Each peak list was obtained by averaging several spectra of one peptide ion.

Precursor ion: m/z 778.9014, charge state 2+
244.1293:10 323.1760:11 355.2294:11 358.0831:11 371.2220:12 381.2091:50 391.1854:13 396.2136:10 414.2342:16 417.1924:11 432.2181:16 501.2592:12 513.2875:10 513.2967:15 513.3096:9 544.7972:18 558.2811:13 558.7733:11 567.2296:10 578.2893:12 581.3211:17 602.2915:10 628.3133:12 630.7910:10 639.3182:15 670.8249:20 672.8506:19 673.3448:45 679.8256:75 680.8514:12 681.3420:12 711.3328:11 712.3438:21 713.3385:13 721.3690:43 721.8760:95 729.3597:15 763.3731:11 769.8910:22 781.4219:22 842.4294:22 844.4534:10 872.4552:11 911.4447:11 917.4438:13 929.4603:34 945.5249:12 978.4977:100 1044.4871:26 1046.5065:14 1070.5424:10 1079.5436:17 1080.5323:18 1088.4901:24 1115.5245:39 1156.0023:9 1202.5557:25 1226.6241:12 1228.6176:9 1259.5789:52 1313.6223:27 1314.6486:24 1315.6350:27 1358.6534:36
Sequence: VVVGSADSFNSIFSK 99%
Modifications: none
Monoisotopic mass: 1555.7882 Da
Bonds covered: 10 of 14
Peak assignments: 244.13 -> internal VGS | 355.23 -> b4+ | 381.21 -> y3+ | 513.30 -> b6+ | 581.32 -> y5+ | 670.82 -> y13-H2O++ | 679.83 -> y13++ | 729.36 -> y14++ | 769.89 -> p-H2O++ | 842.43 -> y7+ | 911.44 -> y8-H2O+ | 929.46 -> y8+ | 1044.49 -> y9+ | 1115.52 -> y10+ | 1202.56 -> y11+ | 1259.58 -> y12+ | 1358.65 -> y13+

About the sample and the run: The biological source of the sample is Zea mays. Fragment ions were generated by CID.